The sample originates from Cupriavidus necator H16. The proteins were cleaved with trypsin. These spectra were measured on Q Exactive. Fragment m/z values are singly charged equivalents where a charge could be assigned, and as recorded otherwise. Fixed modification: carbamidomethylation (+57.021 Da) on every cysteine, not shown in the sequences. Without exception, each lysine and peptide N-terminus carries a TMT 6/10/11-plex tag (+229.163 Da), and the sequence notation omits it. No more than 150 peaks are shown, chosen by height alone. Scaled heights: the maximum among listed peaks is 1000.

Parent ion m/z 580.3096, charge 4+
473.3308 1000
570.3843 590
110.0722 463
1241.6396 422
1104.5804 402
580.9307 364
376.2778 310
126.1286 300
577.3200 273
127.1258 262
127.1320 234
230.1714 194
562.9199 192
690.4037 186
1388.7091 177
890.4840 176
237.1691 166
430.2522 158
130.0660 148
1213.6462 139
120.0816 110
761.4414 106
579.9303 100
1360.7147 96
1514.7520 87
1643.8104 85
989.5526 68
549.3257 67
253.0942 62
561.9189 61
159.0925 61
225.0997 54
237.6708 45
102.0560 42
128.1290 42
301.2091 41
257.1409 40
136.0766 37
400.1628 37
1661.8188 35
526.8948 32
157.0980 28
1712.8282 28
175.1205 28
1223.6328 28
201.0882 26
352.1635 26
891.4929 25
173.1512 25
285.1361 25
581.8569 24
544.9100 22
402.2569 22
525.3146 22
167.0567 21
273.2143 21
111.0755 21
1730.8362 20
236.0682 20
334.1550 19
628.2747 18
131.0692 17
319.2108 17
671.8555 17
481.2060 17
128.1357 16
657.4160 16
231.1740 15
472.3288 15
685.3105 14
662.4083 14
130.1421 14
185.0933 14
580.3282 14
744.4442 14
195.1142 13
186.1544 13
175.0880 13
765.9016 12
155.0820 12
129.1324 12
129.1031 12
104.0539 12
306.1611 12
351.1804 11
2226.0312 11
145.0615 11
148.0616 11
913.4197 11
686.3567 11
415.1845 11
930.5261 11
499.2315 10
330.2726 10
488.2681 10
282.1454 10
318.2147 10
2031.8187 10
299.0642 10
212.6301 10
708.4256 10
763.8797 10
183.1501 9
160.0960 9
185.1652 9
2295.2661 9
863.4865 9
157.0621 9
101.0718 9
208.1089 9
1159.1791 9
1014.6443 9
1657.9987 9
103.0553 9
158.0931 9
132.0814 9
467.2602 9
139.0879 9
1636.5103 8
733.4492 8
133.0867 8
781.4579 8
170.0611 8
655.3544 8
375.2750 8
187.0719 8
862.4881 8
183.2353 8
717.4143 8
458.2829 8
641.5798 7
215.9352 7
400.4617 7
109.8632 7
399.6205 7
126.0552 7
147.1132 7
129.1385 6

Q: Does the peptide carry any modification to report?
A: Modifications to report: none.

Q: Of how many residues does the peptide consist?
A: 16 residues long.

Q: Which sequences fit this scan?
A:
* AEFLAEVDHFWSSPPK, probability 0.99

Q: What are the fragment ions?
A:
imm(E): 102.0560
imm(H): 110.0722
imm(H) M+1: 111.0755
imm(F): 120.0816
reporter ion: 126.1286
reporter ion: 127.1258
reporter ion: 127.1320
reporter ion: 128.1290
reporter ion: 128.1357
reporter ion: 129.1324
reporter ion: 129.1385
reporter ion: 130.1421
SP-CO internal: 157.0980
imm(W): 159.0925
imm(W) M+1: 160.0960
SP internal: 185.0933
PP internal: 195.1142
AE internal: 201.0882
DH-CO internal: 225.0997
cleaved tag: 230.1714
cleaved tag M+1: 231.1740
y2++: 237.1691
y2++ M+1: 237.6708
DH internal: 253.0942
HF-CO internal: 257.1409
a1+: 273.2143
SPP internal: 282.1454
HF internal: 285.1361
b1+: 301.2091
FW-CO internal: 306.1611
FW internal: 334.1550
VDH internal: 352.1635
y1+: 376.2778
DHF internal: 400.1628
a2+: 402.2569
AEVD internal: 415.1845
b2+: 430.2522
y2+: 473.3308
EVDH internal: 481.2060
VDHF internal: 499.2315
a3+: 549.3257
y3+: 570.3843
b3+: 577.3200
y4+: 657.4160
a4+: 662.4083
b4+: 690.4037
a5+: 733.4492
y5+: 744.4442
b5+: 761.4414
a6+: 862.4881
b6+: 890.4840
b6+ M+1: 891.4929
y6+: 930.5261
b7+: 989.5526
b8+: 1104.5804
a9+: 1213.6462
b9-H2O+: 1223.6328
b9+: 1241.6396
a10+: 1360.7147
b10+: 1388.7091
b12-H2O+: 1643.8104
b12+: 1661.8188
b13-H2O+: 1730.8362

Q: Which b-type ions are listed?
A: b1, b2, b3, b4, b5, b6, b7, b8, b9, b10 and b12.

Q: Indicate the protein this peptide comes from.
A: Adenine deaminase (H16_A1014, Q0KCW5), residues 327 to 342.

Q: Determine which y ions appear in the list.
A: y1, y2, y3, y4, y5 and y6.